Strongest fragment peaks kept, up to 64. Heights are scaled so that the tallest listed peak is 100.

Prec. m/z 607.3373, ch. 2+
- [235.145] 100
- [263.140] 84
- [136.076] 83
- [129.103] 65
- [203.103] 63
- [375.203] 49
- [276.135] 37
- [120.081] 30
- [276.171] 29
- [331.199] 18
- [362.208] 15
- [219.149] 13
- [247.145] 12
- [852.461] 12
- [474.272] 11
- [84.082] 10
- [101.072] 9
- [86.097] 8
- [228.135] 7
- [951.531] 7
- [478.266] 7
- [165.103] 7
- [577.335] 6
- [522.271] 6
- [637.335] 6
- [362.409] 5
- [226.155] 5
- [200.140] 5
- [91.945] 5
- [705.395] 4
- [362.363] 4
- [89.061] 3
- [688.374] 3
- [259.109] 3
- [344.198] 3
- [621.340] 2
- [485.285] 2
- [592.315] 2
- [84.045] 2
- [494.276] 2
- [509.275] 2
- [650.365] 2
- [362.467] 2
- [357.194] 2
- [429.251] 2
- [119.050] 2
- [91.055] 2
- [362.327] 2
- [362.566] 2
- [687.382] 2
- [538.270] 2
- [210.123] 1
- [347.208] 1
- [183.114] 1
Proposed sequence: VYVFQVFKPS (prob. 99%)
PTMs: none | Molecular formula: C61H88N12O14 | Mass error: +4.7 ppm | Share of listed intensity explained: 83% | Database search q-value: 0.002 | Organism: Dictyostelium discoideum
Fragment assignments:
84.05,immonium Q-17
84.08,immonium K-17
101.07,immonium Q
120.08,immonium F
136.08,immonium Y
200.14,QV-28 internal
203.10,y2
219.15,VF-28 internal
226.16,KP internal
228.14,QV internal
235.15,a2
247.15,VF internal
263.14,b2
276.14,FQ internal
276.17,FK internal
331.20,y3
344.20,b3-18
362.21,b3
375.20,VFQ internal
474.27,VFQV internal
478.27,y4
509.28,b4
522.27,FQVF internal
538.27,YVFQ internal
577.34,y5
637.34,b5
687.38,y6-18
688.37,y6-17
705.40,y6
852.46,y7
951.53,y8

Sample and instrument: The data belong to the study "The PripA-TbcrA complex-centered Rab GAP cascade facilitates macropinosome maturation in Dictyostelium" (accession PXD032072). organism=Dictyostelium discoideum. Digestion: trypsin. Recorded with HCD fragmentation (instrument: Q Exactive).